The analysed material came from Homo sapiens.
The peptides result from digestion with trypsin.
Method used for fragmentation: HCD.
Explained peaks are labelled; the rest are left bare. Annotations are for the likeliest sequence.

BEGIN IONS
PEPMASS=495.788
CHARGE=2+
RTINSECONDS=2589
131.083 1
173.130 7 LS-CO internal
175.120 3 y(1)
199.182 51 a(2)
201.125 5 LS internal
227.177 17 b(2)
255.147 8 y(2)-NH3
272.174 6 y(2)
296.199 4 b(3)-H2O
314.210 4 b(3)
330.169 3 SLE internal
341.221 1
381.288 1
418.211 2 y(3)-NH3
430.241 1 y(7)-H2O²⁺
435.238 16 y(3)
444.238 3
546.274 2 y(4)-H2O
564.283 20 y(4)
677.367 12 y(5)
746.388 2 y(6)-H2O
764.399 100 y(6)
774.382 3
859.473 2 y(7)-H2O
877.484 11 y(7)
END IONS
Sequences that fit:
1. LLSLEYPR (firm)
Chemical formula: C46H75N11O13
Calculated monoisotopic mass: 989.5546 Da
Share of listed intensity explained: 97%
Bonds covered: 7 of 7
Source protein: Muscle, skeletal receptor tyrosine-protein kinase (MUSK, O15146)
Residues: 565-572
Protein's organism: Homo sapiens
Precursor neutral mass: 989.561 Da
Order not fixed by the main ion series: none